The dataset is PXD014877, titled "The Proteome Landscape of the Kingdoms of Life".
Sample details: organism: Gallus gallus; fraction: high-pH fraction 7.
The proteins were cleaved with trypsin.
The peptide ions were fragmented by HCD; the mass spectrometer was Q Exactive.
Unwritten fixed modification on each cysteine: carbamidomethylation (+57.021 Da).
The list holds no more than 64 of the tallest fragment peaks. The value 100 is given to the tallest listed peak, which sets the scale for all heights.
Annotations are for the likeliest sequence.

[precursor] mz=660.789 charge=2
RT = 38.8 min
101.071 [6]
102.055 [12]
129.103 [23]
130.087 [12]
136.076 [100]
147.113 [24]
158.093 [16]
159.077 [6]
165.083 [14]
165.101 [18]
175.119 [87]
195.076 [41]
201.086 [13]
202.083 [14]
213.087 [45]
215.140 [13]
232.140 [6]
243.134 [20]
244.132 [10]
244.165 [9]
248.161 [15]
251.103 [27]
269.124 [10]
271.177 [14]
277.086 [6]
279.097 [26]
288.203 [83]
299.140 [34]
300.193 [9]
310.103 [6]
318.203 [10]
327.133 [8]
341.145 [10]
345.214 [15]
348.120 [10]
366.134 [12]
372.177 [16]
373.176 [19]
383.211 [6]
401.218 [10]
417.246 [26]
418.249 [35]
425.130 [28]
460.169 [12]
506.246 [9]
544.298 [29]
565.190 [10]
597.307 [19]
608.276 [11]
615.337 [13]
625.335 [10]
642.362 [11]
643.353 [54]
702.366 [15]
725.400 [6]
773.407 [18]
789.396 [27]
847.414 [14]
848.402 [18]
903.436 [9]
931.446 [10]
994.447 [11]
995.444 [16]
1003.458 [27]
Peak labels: 147.113: y1 +K, 248.161: y2 +T, 506.246: y4 +EE, 847.414: y7 +NQV, 994.447: y8 +M[+15.9949], 327.133: b2 +YY, 129.103: y1-H2O, 130.087: y1-NH3, 299.140: a2, 101.071: imm Q, 102.055: imm E, 136.076: imm Y
Rank 1: YYM[+15.9949]NQVEETK
Estimated confidence: 90%
Mods: oxidation on M3
Chemical formula: C57H85N13O21S
Monoisotopic mass: 1319.5704 Da
Bond coverage: 5 of 9
From protein: Thimet oligopeptidase (THOP1, A0A8V1AES1)
Residues: 336-345
Precursor neutral mass: 1319.563 Da
Order taken from the database: N4-V6